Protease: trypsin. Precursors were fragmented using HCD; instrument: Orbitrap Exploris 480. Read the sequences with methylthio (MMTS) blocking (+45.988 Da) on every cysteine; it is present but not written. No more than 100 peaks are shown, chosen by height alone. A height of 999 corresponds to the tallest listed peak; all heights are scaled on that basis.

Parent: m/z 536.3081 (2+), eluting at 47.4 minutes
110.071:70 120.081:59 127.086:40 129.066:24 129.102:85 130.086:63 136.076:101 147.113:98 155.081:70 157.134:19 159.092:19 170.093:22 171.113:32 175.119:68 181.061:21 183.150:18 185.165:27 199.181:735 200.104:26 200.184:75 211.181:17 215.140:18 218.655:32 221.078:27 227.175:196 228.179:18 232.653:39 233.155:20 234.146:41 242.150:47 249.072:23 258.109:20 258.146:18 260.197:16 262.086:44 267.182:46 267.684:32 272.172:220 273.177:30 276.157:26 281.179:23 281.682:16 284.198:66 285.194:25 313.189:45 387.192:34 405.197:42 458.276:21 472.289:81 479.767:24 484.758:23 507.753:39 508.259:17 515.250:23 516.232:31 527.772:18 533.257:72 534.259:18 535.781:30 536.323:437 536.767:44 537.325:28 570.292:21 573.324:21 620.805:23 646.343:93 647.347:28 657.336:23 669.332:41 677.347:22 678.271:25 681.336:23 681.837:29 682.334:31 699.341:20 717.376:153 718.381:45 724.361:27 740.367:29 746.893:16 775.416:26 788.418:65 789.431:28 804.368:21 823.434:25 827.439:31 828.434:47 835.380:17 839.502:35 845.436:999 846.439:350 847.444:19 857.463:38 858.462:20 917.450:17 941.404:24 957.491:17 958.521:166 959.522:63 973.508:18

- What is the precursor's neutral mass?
  M = (m/z − 1.00728) × 2 = 1070.602 Da.

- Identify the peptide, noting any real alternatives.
  #1 LLGAALQEEK (99%)

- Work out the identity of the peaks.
  845.436 -> y8, 199.181 -> a2, 846.439 -> y8 isotope, 227.175 -> b2, 958.521 -> y9, 717.376 -> y6, 147.113 -> y1, 646.343 -> y5, 129.102 -> y1-H2O, 200.184 -> a2 isotope, 533.257 -> y4, 284.198 -> b3, 788.418 -> y7, 959.522 -> y9 isotope, 130.086 -> y1-NH3, 242.150 -> int(LQ), 313.189 -> int(ALQ), 718.381 -> y6 isotope, 405.197 -> y3, 387.192 -> y3-H2O, 171.113 -> int(LG), 516.232 -> y4-NH3, 827.439 -> y8-H2O, 647.347 -> y5 isotope, 276.157 -> y2, 200.104 -> int(GAA), 479.767 -> y9++, 129.066 -> int(GA), 515.250 -> y4-H2O, 258.109 -> int(QE), 847.444 -> y8 2nd isotope, 228.179 -> b2 isotope, 258.146 -> y2-H2O, 534.259 -> y4 isotope

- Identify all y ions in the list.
  y1, y2, y3, y4, y5, y6, y7, y8 and y9.

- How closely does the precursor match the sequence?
  Using the theoretical m/z of 536.3059, one obtains an error of +4.2 ppm.